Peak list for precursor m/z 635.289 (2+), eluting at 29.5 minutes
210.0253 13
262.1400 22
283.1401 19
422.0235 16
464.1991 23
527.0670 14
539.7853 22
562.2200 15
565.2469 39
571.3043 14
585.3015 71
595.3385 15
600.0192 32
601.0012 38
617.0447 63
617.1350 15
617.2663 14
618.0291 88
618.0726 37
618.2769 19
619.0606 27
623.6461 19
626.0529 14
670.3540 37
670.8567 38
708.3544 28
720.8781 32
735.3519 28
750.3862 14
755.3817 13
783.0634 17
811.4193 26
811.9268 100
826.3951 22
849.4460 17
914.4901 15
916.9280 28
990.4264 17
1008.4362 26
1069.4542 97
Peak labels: y2 262.1400; y6 708.3544; y9 1069.4542; b5 562.2200; b9 1008.4362; b9-H2O 990.4264
Rank 1: SIDDMSM[Oxidation]IVDK, probability 0.25 / another sequence or form, probability 0.75
Observed mass: 1268.563 Da

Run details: Biological source: Staphylococcus aureus. Activity-based protein profiling was used to find active retaining glycosidases in methicillin-resistant Staphylococcus aureus as possible drug targets. Live USA300 JE2 cells were labelled with a cocktail of three biotinylated glycosidase probes or with DMSO vehicle, in three biological replicates, and the probe-bound proteins were enriched on streptavidin and identified by LC-MS/MS. Candidate enzymes were then tested by CRISPRi silencing for growth, biofilm formation and virulence. Recorded for this sample: strain: USA300 JE2; material: cells; medium: tryptic soy agar with 100 mM MgCl2; time: 24 h growth; extract: streptavidin enrichment of probe-labelled proteins. Protease used: trypsin. Mass spectrometer: LTQ Orbitrap. Fragmentation method: CID.